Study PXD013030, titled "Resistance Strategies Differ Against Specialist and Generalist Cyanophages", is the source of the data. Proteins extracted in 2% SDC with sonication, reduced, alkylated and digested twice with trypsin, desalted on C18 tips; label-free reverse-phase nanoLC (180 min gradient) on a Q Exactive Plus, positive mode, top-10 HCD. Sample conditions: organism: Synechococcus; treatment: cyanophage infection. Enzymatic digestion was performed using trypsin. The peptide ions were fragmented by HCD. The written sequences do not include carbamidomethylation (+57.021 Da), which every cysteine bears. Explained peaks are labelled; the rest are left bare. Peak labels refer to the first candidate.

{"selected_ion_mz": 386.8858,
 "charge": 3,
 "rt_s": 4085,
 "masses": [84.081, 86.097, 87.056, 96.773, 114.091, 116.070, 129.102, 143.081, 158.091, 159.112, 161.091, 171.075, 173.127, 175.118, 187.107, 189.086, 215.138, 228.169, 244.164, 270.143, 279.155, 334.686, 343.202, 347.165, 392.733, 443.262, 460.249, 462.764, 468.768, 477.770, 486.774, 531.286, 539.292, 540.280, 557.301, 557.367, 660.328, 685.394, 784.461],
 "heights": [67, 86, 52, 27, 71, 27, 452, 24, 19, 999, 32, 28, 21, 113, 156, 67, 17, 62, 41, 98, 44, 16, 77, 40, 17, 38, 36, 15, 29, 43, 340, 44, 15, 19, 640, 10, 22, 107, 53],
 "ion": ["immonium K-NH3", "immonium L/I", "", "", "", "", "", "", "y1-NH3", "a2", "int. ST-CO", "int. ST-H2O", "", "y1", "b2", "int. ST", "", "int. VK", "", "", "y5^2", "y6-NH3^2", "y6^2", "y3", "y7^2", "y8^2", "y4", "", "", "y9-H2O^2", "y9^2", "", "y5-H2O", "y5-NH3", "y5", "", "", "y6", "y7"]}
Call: SVSTVKPLGDR
Certainty: 0.99
Competing matches: none in contention
PTMs: none
Chemical formula: C49H87N15O17
Monoisotopic mass: 1157.6404 Da
Error: -4.2 ppm
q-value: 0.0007
Observed mass: 1157.636 Da
Termini: one end was not made by the enzyme
Stretches of unproven order: S1-V2, G9-D10